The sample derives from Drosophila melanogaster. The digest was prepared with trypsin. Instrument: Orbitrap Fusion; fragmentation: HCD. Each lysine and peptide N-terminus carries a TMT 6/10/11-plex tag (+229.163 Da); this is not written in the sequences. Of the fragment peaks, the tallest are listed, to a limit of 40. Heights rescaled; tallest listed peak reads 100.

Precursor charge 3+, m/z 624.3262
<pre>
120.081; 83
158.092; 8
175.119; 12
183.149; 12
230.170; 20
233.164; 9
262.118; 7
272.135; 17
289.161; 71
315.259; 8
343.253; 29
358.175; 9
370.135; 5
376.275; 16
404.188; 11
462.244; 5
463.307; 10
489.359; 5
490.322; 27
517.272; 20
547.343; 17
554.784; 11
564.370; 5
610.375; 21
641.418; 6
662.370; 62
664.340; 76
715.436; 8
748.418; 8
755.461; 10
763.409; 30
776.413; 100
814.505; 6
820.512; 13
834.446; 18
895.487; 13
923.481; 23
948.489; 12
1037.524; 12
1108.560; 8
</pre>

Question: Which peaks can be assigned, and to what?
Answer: 175.119 = y1 +R, 289.161 = y2 +N, 404.188 = y3 +D, 517.272 = y4 +L, 664.340 = y5 +F, 763.409 = y6 +V, 834.446 = y7 +A, 948.489 = y8 +N, 343.253 = b1 +L, 490.322 = b2 +F, 547.343 = b3 +G, 662.370 = b4 +D, 776.413 = b5 +N, 923.481 = b6 +F, 1037.524 = b7 +N, 1108.560 = b8 +A, 158.092 = y1-NH3, 272.135 = y2-NH3, 315.259 = a1, 748.418 = a5, 895.487 = a6, 262.118 = int. NF, 120.081 = Imm-F, 230.170 = tag ion

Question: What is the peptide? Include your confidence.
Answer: LFGDNFNAVFLDNR
ID confidence: almost certain

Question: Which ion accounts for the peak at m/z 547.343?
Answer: For m/z 547.343, the assignment is b3: the first 3 residues (LFG), charge 1+.

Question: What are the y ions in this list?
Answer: y1, y2, y3, y4, y5, y6, y7 and y8.